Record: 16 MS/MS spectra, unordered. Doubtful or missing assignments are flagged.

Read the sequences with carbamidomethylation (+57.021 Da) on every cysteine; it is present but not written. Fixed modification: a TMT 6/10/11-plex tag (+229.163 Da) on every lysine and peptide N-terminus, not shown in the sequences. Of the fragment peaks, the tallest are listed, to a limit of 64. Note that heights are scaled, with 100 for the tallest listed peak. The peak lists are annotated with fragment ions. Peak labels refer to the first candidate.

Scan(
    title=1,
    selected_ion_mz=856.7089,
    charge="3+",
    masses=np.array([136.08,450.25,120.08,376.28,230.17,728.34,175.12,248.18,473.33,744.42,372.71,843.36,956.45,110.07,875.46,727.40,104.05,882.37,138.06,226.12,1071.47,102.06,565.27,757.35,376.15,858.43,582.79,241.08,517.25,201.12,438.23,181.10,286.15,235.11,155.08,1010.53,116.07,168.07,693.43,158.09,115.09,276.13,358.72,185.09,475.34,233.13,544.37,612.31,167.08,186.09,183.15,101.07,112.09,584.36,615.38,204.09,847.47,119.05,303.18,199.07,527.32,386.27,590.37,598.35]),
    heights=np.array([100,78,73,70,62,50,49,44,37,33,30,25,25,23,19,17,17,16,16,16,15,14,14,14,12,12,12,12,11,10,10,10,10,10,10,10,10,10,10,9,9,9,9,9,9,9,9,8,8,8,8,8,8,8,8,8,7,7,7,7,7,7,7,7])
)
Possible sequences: no confident match

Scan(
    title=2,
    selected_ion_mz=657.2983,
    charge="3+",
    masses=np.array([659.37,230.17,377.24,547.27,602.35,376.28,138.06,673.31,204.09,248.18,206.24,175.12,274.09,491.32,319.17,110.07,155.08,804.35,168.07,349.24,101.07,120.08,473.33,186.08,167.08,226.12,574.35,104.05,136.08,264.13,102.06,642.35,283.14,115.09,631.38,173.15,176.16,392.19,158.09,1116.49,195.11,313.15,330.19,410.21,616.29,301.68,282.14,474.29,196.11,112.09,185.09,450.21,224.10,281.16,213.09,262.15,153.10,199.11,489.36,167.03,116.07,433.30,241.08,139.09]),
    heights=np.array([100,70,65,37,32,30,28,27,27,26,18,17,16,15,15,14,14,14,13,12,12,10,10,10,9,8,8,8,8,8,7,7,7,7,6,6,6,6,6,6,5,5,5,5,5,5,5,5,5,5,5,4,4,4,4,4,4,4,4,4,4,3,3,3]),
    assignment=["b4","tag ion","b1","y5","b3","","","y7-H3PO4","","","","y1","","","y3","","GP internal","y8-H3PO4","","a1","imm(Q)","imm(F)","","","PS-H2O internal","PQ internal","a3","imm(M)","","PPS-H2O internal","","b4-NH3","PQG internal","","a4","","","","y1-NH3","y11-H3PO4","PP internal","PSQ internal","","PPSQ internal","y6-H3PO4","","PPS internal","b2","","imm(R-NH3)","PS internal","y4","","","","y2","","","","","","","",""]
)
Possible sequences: {"FPQGPPSQMGS[Phospho]PMGSR": "99%"}
Elemental formula: C78[13C]4H130N22[15N]O27PS2 | Intensity explained: 64% | Backbone bonds with an ion: 9 of 15 | Protein match: Paraspeckle component 1 (PSPC1, Q8WXF1) | Residues: 467-482 | Species: Homo sapiens

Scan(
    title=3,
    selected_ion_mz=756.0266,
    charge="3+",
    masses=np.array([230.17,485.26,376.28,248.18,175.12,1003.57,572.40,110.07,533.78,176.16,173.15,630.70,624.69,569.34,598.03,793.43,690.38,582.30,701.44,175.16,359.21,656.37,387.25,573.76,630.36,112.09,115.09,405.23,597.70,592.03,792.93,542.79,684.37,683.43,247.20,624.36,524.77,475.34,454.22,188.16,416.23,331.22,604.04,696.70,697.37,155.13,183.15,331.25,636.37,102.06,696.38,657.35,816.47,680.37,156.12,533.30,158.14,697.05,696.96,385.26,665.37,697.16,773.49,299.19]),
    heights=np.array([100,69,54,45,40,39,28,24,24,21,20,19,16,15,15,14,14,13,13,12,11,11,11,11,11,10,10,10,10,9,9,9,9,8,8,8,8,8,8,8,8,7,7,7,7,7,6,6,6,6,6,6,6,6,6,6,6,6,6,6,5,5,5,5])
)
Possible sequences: unidentified

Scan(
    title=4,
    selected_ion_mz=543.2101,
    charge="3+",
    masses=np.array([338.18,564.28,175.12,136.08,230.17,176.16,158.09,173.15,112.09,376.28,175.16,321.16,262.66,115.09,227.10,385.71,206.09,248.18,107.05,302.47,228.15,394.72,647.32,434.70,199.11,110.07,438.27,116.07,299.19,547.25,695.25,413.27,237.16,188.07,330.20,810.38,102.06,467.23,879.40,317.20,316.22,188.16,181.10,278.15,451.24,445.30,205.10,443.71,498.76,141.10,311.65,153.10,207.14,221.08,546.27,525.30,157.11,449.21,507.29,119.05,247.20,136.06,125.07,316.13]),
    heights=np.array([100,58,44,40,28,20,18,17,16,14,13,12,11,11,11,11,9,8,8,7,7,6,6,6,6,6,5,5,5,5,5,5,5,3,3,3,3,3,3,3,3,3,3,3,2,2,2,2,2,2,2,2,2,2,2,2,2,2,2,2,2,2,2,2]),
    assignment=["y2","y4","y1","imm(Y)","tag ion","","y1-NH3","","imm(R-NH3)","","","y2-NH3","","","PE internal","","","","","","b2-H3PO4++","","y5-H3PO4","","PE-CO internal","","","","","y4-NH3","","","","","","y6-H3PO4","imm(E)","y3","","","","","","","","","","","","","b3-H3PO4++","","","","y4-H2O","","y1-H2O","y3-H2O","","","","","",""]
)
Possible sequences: {"S[Phospho]RS[Phospho]YT[Phospho]PEYR": "90%"}
Elemental formula: C58[13C]4H98N16[15N]O28P3 | Intensity explained: 61% | Backbone bonds with an ion: 4 of 8 | Protein match: Transformer-2 protein homolog alpha (TRA2A, Q13595) | Residues: 84-92 | Species: Homo sapiens

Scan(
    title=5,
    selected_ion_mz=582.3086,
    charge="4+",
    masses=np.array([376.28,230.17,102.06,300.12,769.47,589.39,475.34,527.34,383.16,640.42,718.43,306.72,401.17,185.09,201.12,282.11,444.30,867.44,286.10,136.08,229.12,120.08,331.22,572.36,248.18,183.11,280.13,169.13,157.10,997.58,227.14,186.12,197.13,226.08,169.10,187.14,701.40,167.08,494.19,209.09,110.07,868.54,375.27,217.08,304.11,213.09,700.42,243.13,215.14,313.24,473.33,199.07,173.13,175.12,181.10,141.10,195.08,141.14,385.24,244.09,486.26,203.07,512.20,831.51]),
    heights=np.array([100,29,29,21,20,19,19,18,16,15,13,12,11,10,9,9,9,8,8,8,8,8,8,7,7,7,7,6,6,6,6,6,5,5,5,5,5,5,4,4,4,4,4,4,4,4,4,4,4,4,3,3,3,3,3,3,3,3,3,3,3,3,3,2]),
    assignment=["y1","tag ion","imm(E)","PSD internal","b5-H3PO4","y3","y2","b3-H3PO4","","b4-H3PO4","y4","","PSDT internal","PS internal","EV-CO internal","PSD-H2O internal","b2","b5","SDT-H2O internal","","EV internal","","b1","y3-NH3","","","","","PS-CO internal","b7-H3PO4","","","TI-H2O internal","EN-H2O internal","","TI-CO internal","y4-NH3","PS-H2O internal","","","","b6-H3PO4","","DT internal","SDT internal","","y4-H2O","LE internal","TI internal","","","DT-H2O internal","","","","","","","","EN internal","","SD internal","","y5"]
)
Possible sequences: {"TIT[Phospho]LEVEPSDTIENVK": "99%"}
Elemental formula: C93[13C]8H171N20[15N]2O37P | Intensity explained: 76% | Backbone bonds with an ion: 8 of 15

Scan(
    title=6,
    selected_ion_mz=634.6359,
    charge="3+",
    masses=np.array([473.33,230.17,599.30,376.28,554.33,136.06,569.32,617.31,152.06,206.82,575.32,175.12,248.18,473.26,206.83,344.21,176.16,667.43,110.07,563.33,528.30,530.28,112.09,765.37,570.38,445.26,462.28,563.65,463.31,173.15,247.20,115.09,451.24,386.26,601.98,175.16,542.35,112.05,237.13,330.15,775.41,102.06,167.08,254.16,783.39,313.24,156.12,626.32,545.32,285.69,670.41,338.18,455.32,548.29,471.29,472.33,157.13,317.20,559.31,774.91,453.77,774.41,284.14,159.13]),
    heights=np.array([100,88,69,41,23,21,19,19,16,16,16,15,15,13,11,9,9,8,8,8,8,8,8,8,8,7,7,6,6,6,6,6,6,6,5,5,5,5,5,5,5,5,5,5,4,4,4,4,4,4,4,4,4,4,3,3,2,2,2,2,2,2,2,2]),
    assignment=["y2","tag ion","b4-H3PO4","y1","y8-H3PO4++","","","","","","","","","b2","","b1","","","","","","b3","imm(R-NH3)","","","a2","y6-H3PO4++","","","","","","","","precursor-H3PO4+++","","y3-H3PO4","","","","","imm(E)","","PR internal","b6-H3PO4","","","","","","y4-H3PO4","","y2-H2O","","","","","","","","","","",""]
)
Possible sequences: {"NEGS[Phospho]PSPRQS[Phospho]PK": "60%", "NEGSPS[Phospho]PRQS[Phospho]PK": "40%"}
Protein match: Zinc finger CCCH domain-containing protein 13 (ZC3H13, Q5T200) | Residues: 828-839 | Species: Homo sapiens

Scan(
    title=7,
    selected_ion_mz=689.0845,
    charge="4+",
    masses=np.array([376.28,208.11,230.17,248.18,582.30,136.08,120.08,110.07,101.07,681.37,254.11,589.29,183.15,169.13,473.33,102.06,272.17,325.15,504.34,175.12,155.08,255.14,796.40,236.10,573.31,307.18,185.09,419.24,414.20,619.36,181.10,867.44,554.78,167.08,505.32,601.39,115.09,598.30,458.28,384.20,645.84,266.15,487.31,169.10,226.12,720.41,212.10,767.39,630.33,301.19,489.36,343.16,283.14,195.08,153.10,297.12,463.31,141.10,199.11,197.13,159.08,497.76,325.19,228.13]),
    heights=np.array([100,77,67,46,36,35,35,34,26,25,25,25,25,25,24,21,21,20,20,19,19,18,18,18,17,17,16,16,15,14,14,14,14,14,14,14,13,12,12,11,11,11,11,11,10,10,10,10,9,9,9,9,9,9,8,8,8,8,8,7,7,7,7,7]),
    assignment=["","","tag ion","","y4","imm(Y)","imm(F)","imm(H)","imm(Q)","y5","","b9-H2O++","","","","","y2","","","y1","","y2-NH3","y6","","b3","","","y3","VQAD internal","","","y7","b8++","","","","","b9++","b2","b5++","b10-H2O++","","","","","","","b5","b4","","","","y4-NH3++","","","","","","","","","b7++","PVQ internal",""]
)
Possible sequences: {"LDDGHLNNSLSS[Phospho]PVQADVYFPR": "55%", "LDDGHLNNS[Phospho]LSSPVQADVYFPR": "30%", "LDDGHLNNSLS[Phospho]SPVQADVYFPR": "10%"}
Protein match: Galectin-related protein (LGALSL, Q3ZCW2) | Residues: 14-35 | Species: Homo sapiens

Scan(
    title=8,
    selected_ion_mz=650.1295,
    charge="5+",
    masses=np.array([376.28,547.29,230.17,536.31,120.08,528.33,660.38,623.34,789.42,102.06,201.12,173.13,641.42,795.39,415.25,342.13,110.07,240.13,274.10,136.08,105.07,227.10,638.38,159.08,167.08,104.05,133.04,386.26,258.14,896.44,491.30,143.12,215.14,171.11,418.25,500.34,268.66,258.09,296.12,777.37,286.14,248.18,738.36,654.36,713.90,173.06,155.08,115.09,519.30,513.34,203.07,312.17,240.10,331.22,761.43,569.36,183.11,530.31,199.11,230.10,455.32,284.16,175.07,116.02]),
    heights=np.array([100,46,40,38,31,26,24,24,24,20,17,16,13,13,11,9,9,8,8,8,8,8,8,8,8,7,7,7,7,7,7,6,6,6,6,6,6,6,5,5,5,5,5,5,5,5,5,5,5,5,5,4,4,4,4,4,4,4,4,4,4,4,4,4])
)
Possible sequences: not identified

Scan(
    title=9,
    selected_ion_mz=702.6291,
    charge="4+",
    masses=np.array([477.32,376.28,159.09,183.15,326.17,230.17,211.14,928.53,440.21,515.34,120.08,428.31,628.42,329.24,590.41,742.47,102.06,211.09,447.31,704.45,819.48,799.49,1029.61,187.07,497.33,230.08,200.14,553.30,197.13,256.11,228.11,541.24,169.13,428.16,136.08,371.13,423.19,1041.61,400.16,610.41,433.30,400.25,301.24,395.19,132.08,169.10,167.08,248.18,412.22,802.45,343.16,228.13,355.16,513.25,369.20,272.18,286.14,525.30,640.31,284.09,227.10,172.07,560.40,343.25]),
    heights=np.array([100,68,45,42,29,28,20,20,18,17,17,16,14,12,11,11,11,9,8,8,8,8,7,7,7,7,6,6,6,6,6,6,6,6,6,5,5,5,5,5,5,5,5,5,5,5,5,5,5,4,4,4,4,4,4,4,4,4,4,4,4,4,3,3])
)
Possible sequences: no peptide assigned

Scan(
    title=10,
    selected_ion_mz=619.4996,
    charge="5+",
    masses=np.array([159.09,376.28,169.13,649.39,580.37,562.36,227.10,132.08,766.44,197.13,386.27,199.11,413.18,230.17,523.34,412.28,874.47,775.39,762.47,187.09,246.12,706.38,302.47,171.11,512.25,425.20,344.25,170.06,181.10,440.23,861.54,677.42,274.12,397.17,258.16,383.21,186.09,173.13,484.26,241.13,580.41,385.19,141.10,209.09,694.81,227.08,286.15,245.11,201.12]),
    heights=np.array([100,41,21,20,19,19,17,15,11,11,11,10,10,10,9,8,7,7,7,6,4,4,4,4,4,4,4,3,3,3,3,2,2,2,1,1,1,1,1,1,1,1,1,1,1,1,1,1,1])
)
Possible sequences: not identified

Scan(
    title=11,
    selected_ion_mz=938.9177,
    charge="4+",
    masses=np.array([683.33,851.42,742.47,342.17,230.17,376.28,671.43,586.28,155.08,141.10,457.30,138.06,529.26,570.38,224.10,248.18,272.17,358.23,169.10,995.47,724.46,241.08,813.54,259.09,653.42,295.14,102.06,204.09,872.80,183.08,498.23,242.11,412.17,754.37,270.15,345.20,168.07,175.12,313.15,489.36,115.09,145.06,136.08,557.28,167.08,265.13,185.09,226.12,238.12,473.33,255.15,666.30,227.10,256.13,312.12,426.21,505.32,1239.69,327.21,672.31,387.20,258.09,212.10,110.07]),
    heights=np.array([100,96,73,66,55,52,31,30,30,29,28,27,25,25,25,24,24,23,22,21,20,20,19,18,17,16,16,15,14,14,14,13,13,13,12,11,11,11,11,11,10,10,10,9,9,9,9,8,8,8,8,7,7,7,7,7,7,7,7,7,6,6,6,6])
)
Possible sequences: unidentified

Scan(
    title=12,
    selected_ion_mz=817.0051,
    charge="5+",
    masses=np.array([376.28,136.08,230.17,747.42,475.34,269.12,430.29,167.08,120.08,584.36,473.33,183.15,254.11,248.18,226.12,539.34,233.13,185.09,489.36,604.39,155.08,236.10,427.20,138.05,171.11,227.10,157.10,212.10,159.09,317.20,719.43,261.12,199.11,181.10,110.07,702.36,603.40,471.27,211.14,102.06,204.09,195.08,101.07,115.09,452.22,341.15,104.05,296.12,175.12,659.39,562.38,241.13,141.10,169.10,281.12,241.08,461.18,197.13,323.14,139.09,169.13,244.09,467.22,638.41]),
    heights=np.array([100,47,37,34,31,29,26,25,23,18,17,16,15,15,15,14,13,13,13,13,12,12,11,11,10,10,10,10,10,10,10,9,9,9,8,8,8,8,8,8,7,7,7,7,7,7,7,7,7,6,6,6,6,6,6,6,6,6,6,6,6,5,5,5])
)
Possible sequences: none found

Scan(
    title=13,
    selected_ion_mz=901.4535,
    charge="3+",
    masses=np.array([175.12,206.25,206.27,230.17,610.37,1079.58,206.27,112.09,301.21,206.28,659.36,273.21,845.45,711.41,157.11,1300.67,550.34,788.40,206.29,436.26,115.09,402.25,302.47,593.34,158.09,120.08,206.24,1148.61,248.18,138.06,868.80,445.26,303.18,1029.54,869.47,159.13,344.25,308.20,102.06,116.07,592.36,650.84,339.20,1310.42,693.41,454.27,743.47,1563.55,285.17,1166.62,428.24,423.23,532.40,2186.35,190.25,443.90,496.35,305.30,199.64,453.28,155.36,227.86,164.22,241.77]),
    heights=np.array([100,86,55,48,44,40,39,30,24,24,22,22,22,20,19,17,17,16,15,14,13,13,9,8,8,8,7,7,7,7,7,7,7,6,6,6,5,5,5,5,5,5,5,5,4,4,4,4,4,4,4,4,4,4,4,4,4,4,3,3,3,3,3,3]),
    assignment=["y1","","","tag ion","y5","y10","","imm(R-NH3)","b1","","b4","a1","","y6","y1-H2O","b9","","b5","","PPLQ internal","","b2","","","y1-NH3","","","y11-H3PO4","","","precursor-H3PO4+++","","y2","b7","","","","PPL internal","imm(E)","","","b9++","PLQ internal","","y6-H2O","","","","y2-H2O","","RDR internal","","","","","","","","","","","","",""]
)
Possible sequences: {"ATQEELQRDRS[Phospho]PAAETPPLQR": "98%"}
Elemental formula: C107[13C]4H186N34[15N]O41P | Intensity explained: 54% | Backbone bonds with an ion: 11 of 20 | Protein match: Epidermal growth factor receptor kinase substrate 8-like protein 1 (EPS8L1, Q8TE68) | Residues: 172-192 | Species: Homo sapiens

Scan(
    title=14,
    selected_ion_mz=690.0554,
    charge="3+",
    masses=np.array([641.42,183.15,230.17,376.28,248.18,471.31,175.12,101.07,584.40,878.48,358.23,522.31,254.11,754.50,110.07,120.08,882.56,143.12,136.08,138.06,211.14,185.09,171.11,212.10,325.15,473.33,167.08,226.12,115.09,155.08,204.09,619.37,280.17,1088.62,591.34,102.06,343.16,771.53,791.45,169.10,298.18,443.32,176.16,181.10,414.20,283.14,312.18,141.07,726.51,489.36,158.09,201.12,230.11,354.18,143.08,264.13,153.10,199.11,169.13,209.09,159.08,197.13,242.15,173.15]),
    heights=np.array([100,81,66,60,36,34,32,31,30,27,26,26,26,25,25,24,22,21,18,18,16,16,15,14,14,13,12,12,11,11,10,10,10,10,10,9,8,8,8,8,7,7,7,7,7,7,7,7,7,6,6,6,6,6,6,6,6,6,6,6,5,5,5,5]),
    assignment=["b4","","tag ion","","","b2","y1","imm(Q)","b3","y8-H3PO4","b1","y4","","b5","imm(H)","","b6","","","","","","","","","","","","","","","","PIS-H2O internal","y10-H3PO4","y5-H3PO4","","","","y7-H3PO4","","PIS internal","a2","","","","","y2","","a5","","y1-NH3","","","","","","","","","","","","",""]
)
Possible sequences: {"QLLGLQPISTVS[Phospho]PLHR": "95%"}
Elemental formula: C87[13C]4H156N24[15N]O27P | Intensity explained: 47% | Backbone bonds with an ion: 9 of 15 | Protein match: Protein mono-ADP-ribosyltransferase PARP4 (PARP4, Q9UKK3) | Residues: 1702-1717 | Species: Homo sapiens

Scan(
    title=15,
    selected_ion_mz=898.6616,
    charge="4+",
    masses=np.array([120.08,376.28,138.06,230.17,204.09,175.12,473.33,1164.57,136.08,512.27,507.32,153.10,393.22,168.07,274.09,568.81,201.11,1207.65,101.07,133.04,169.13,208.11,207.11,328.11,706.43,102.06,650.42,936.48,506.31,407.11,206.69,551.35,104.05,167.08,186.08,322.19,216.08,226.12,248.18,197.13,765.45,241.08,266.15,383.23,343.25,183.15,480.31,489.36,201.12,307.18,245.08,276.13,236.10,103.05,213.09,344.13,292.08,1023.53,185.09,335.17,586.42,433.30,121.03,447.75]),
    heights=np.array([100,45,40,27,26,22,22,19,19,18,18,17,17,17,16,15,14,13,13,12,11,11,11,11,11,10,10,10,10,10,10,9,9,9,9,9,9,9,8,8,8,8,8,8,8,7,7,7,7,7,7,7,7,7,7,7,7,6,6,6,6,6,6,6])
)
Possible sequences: unknown

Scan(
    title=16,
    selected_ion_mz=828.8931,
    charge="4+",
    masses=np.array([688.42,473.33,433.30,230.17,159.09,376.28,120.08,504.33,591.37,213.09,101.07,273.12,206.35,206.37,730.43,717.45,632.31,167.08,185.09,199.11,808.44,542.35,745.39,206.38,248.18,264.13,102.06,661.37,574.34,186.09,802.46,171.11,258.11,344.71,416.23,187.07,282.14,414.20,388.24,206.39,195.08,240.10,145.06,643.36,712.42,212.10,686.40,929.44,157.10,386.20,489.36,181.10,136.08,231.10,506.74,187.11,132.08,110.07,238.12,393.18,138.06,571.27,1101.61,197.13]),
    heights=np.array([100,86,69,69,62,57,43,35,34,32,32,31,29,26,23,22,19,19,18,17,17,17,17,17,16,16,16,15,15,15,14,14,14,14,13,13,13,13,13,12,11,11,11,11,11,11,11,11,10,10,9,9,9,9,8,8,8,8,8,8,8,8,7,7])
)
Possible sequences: not identified

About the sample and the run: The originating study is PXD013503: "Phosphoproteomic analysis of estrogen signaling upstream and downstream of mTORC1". In terms of species, the sample is from Homo sapiens. The study examines how estrogen signaling in breast cancer cells acts upstream and downstream of mTORC1 by comparing phosphoproteomes of cells treated with estrogen alone or with estrogen plus the mTOR inhibitor rapamycin. The samples were TMT-labelled and pooled, and each run holds all conditions mixed. Acquired on Q Exactive.